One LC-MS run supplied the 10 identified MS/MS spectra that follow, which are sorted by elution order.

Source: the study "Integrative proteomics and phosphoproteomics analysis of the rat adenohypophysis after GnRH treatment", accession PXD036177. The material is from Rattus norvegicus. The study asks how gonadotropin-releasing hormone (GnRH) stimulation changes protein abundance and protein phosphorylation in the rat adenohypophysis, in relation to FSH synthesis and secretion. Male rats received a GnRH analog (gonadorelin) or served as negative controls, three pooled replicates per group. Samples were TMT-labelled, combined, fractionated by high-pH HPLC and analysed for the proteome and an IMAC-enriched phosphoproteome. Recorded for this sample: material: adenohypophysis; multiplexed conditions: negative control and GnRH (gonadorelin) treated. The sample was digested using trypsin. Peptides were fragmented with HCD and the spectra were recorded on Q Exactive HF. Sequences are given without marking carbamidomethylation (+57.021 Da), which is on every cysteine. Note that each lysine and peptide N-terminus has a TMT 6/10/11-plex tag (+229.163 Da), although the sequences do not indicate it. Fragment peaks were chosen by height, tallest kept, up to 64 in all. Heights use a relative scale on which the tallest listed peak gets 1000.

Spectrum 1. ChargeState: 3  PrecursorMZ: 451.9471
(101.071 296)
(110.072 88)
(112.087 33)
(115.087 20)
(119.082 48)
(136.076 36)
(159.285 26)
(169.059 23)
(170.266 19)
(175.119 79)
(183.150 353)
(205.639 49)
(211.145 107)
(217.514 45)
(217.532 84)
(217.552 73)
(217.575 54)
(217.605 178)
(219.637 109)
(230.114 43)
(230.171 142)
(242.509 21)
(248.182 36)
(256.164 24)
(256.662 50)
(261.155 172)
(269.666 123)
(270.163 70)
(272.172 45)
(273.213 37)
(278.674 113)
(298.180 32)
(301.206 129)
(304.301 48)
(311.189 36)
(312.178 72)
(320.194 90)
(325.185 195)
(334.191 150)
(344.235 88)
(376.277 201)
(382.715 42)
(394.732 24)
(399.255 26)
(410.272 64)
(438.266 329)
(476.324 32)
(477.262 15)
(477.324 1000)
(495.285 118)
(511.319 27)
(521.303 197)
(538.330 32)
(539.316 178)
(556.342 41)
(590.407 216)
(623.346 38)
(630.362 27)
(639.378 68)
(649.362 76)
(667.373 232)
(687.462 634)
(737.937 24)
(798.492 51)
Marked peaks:
  376.28 y1
  477.32 y2
  590.41 y3
  687.46 y4
  344.24 y4^2
  301.21 b1
  438.27 b2
  219.64 b2^2
  539.32 b3
  270.16 b3^2
  667.37 b4
  334.19 b4^2
  382.72 b5^2
  798.49 y5-NH3
  399.26 y5-H2O^2
  521.30 b3-H2O
  261.16 b3-H2O^2
  649.36 b4-H2O
  325.19 b4-H2O^2
  273.21 a1
  410.27 a2
  511.32 a3
  639.38 a4
  183.15 internal-PI-CO
  211.15 internal-PI
  230.11 internal-TQ
  101.07 Q immonium
  110.07 H immonium
  230.17 whole tag
Assignment: AHTQPITK
Confidence: 99%
Bond coverage: 7 of 7
Species: Rattus norvegicus
Neutral mass: 1352.819 Da

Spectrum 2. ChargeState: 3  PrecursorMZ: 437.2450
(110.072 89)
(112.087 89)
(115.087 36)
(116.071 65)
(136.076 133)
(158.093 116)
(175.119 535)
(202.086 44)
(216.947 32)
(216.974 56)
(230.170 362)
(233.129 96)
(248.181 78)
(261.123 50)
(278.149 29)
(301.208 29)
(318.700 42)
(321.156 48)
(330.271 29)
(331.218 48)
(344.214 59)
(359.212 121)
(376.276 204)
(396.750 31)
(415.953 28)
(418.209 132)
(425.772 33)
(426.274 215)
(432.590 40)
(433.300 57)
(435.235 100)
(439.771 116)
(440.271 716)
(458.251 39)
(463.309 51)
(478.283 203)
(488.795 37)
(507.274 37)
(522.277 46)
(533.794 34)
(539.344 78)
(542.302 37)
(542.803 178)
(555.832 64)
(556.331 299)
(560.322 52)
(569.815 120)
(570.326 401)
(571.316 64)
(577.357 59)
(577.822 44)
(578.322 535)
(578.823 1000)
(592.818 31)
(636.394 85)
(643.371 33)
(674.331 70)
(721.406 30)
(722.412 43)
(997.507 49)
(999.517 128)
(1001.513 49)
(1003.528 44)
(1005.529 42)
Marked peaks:
  376.28 y1
  539.34 y2
  636.39 y3
  318.70 y3^2
  344.21 b1
  674.33 b4
  136.08 Y immonium
  230.17 whole tag
Assignment: NNTDPYK
Confidence: 90%
Bond coverage: 4 of 6
Species: Rattus norvegicus
Neutral mass: 1308.713 Da

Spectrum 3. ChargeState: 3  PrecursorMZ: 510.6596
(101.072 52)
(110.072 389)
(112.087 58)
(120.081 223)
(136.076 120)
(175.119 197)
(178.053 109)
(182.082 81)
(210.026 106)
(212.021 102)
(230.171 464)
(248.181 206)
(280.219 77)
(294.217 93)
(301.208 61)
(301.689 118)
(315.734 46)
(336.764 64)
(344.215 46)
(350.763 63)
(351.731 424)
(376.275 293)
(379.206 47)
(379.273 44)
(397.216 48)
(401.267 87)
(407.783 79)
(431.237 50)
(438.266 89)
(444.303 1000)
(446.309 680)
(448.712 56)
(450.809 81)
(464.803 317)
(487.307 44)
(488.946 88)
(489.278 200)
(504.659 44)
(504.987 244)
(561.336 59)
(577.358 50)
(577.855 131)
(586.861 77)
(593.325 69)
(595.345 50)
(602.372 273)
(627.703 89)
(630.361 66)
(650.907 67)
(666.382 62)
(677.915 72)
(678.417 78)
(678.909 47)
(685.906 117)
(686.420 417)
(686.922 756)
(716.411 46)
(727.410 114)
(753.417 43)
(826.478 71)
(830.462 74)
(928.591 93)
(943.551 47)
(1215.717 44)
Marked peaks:
  376.28 y1
  602.37 y3
  301.69 y3^2
  716.41 y4
  830.46 y6
  943.55 y7
  294.22 b1^2
  350.76 b2^2
  379.27 b3^2
  407.78 b4^2
  928.59 b5
  464.80 b5^2
  577.86 b7^2
  487.31 y2-H2O
  504.66 prec-H2O^3
  504.99 prec-NH3^3
  230.17 whole tag
Assignment: KLGGNPEK
Confidence: 99%
Bond coverage: 6 of 7
Species: Rattus norvegicus
Neutral mass: 1528.957 Da

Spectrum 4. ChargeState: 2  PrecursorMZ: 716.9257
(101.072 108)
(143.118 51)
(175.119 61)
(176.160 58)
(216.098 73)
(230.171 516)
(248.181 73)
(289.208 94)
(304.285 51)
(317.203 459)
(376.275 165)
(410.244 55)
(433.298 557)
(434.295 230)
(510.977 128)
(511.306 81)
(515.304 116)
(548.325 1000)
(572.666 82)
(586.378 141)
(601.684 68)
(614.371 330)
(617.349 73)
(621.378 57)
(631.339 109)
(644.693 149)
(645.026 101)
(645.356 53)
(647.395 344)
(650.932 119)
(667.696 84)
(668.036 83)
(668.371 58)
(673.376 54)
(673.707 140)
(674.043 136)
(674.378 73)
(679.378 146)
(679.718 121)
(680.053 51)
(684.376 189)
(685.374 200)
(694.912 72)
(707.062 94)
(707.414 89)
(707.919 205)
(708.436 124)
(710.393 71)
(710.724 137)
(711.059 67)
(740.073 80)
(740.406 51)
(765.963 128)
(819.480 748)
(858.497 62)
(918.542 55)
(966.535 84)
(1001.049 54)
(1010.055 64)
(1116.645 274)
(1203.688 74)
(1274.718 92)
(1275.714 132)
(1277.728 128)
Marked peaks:
  376.28 y1
  621.38 y4
  819.48 y6
  410.24 y6^2
  918.54 y7
  1116.65 y9
  317.20 b1
  515.30 b3
  614.37 b4
  289.21 a1
  586.38 a4
  707.92 prec-H2O^2
  230.17 whole tag
Assignment: SPTVPTSGTK
Confidence: 98%
Bond coverage: 5 of 9
Neutral mass: 1431.837 Da

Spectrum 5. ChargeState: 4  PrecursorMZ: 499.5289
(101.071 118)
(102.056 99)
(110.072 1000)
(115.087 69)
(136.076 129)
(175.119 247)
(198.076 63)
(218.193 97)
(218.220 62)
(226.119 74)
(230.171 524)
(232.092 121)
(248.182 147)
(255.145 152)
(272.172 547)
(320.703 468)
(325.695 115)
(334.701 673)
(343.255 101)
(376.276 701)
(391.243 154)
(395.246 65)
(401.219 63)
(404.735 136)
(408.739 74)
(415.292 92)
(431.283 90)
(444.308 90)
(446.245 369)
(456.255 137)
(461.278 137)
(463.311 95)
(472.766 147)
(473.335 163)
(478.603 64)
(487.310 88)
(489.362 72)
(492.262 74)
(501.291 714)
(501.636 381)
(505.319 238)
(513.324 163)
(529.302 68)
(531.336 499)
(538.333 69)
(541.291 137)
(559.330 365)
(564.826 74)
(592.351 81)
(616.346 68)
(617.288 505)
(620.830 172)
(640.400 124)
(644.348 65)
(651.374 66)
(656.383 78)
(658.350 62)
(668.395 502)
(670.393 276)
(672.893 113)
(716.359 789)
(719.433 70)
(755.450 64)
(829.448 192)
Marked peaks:
  376.28 y1
  463.31 y2
  592.35 y3
  620.83 y9^2
  343.26 b1
  559.33 b3
  656.38 b4
  755.45 b5
  531.34 a3
  101.07 Q immonium
  102.06 E immonium
  110.07 H immonium
  230.17 whole tag
Assignment: LSEPVPQTNAHESK
Confidence: 99%
Bond coverage: 7 of 13
Species: Rattus norvegicus
Neutral mass: 1994.086 Da
Probable second peptide in the scan: ITSHIVSEEPR, 3+, precursor 499.61. Ions: y1 175.12, y2 272.17, y5 617.29, b4 668.40, y6 716.36, y7 829.45

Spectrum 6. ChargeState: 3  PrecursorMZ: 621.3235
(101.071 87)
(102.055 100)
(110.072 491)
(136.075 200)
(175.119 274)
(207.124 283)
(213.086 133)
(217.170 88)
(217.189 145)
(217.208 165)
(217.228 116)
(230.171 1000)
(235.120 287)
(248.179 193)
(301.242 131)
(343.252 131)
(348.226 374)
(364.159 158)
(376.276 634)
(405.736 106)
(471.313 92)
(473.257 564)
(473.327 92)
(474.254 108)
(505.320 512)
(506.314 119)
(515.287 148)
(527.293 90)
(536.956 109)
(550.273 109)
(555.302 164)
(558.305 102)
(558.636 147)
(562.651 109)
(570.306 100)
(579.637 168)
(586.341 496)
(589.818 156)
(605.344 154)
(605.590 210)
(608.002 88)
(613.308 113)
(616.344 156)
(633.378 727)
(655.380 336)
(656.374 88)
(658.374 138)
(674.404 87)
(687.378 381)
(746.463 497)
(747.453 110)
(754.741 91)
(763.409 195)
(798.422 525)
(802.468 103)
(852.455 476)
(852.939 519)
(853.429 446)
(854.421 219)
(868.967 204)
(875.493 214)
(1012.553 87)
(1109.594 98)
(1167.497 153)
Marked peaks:
  175.12 y1
  348.23 y3^2
  405.74 y4^2
  550.27 y6^2
  343.25 b1
  471.31 b2
  763.41 b4
  1167.50 b7
  101.07 Q immonium
  102.06 E immonium
  136.08 Y immonium
  230.17 whole tag
Assignment: LQYECEDYKR
Confidence: 90%
Bond coverage: 6 of 9
Species: Rattus norvegicus
Neutral mass: 1860.949 Da
Probable second peptide in the scan: QDLPDAM[Oxidation]KPHEIQEK, 4+, precursor 621.35. Ions: y1 376.28, b2 473.26, y2 505.32, b3 586.34, y3 633.38, y4 746.46, b5 798.42, y6 1012.55

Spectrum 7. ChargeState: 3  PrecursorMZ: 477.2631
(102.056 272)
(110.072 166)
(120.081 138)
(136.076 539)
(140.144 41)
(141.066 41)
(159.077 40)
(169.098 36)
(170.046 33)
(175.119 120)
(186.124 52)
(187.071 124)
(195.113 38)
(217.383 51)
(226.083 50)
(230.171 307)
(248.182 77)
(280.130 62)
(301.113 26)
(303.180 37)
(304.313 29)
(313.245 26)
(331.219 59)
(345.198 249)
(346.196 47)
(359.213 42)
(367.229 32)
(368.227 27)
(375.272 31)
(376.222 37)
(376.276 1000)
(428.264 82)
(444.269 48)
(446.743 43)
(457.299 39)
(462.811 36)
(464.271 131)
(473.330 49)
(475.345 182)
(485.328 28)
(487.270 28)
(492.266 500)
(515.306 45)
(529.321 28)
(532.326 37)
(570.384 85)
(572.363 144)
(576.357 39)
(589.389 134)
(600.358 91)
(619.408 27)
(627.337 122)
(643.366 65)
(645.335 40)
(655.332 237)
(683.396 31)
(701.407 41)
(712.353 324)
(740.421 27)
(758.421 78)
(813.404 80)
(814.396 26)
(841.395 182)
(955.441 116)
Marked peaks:
  376.28 y1
  475.35 y2
  589.39 y3
  345.20 b1
  492.27 b2
  655.33 b3
  712.35 b4
  841.40 b5
  955.44 b6
  572.36 y3-NH3
  701.41 y4-NH3
  758.42 y5-NH3
  464.27 a2
  627.34 a3
  813.40 a5
  159.08 internal-GE-CO
  187.07 internal-GE
  301.11 internal-GEN
  102.06 E immonium
  120.08 F immonium
  136.08 Y immonium
  230.17 whole tag
Assignment: DFYGENVK
Confidence: 99%
Bond coverage: 7 of 7
Species: Rattus norvegicus
Neutral mass: 1428.767 Da

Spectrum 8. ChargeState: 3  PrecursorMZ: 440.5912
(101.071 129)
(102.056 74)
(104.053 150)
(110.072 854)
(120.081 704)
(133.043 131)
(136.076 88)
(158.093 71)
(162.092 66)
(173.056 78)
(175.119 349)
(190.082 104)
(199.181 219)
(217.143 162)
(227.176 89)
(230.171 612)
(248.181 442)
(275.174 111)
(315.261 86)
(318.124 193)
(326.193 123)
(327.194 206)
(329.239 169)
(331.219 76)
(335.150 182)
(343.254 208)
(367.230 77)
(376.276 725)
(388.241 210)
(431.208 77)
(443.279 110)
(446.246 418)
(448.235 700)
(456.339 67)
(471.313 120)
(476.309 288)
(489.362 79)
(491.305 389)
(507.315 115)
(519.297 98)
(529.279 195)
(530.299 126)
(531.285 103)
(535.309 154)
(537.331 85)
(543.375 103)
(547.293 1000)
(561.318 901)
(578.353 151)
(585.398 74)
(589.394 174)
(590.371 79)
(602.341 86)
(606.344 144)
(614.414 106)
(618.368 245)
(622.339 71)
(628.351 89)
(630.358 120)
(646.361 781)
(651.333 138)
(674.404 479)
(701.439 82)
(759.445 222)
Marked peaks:
  175.12 y1
  335.15 y2
  448.24 y3
  561.32 y4
  674.40 y5
  331.22 b1
  446.25 b2
  547.29 b3
  646.36 b4
  759.45 b5
  158.09 y1-NH3
  318.12 y2-NH3
  431.21 y3-NH3
  529.28 b3-H2O
  628.35 b4-H2O
  519.30 a3
  618.37 a4
  133.04 C(cam) immonium
  230.17 whole tag
Assignment: TDTVIILCR
Confidence: 99%
Bond coverage: 8 of 8
Species: Rattus norvegicus
Neutral mass: 1318.752 Da

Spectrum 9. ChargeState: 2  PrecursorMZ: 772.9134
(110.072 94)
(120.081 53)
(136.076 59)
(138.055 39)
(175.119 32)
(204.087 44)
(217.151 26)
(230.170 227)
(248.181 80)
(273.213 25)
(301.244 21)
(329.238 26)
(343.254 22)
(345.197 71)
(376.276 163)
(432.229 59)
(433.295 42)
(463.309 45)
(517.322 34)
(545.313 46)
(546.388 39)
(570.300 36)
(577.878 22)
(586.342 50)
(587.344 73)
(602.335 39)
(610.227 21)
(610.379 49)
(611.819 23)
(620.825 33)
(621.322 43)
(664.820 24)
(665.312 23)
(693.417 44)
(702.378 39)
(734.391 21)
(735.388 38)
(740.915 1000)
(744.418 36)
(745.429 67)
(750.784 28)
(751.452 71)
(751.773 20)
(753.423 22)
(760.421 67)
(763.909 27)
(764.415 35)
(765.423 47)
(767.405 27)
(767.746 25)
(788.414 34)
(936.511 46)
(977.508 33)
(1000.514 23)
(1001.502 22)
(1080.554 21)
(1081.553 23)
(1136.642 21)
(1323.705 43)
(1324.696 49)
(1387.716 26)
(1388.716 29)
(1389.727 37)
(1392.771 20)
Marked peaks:
  376.28 y1
  463.31 y2
  610.38 y3
  1000.51 y6
  345.20 b1
  432.23 b2
  545.31 b3
  602.34 b4
  788.41 b5
  693.42 y4-CH4SO
  936.51 y6-CH4SO
  517.32 a3
  760.42 a5
  740.92 prec-CH4SO^2
  763.91 prec-H2O^2
  120.08 F immonium
  230.17 whole tag
  764.42 prec-H2O^2 iso1
Assignment: DSIGWM[Oxidation]FSK
Confidence: 99%
Bond coverage: 8 of 8
Species: Rattus norvegicus
Neutral mass: 1543.812 Da

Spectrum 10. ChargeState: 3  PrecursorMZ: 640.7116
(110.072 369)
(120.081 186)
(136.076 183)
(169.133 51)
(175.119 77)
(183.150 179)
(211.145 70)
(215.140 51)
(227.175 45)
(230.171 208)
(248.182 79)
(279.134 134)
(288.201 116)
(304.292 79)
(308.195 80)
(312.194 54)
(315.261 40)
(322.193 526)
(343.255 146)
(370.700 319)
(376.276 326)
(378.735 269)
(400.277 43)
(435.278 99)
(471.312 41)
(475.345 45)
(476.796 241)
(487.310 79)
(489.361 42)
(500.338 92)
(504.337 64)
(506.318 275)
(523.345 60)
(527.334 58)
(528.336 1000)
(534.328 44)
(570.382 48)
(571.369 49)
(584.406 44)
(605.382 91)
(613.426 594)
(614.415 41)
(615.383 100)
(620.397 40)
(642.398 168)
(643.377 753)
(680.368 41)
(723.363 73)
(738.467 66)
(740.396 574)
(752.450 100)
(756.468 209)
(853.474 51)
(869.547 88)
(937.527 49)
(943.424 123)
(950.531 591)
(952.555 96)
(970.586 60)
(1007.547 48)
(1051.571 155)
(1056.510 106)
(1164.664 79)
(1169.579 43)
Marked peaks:
  175.12 y1
  288.20 y2
  740.40 y6
  370.70 y6^2
  853.47 y7
  950.53 y8
  1051.57 y9
  1164.66 y10
  343.26 b1
  506.32 b2
  643.38 b3
  322.19 b3^2
  756.47 b4
  378.74 b4^2
  869.55 b5
  435.28 b5^2
  970.59 b6
  534.33 b7^2
  752.45 b11^2
  723.36 y6-NH3
  476.80 b6-H2O^2
  315.26 a1
  615.38 a3
  183.15 internal-PL-CO
  211.15 internal-PL
  215.14 internal-LT
  227.18 internal-IL
  308.20 internal-PLP
  312.19 internal-LTP
  110.07 H immonium
  136.08 Y immonium
  230.17 whole tag
Assignment: LYHILTPLPPEELR
Confidence: 99%
Bond coverage: 11 of 13
Species: Rattus norvegicus
Neutral mass: 1919.113 Da